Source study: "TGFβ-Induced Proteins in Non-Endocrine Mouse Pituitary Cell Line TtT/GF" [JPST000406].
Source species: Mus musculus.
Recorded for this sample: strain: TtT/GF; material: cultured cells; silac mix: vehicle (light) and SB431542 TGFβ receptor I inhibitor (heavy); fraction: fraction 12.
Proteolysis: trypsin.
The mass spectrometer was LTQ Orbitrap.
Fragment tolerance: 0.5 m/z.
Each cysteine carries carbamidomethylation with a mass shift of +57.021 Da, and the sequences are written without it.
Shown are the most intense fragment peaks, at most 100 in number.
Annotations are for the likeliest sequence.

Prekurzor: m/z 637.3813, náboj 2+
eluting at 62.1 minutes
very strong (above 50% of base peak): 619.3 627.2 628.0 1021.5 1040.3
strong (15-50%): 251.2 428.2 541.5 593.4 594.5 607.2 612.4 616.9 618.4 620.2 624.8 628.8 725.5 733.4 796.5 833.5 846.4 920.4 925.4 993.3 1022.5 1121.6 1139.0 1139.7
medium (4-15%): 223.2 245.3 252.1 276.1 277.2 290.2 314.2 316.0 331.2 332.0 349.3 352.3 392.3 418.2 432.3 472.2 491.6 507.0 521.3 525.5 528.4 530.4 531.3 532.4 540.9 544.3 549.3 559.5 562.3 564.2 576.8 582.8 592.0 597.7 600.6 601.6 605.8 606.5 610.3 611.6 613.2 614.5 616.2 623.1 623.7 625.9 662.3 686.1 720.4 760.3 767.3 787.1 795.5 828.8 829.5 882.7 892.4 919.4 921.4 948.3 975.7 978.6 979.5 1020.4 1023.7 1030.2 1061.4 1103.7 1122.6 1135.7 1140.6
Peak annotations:
- 428.2: y3 +FQK(+6.02)
- 612.4: y5 +AL
- 725.5: y6 +I
- 796.5: y7 +A
- 925.4: y8 +E
- 1139.7: y10 +VD
- 349.3: b3 +K(+6.02)VD
- 549.3: b5 +EA
- 662.3: b6 +I
- 733.4: b7 +A
- 846.4: b8 +L
- 1121.6: b10 +FQ
- 331.2: b3-H2O
- 532.4: b5-NH3
- 829.5: b8-NH3
- 1103.7: b10-H2O
- 1140.6: y10 iso1
Plausible peptides:
1. K(+6.02)VDEAIALFQK(+6.02) (almost certain)
PTMs: a heavy SILAC label on K1 and a heavy SILAC label on K11
Formula: C46[13C]12H96N14O17
Theoretical neutral mass: 1272.7480 Da
Mass error: +0.0 ppm
Share of listed intensity explained: 21%
Protein: Valine--tRNA ligase (Vars1, Q9Z1Q9)
Location: 1251-1261
Species: Mus musculus
Order not fixed by the main ion series: V2-D3, F9-Q10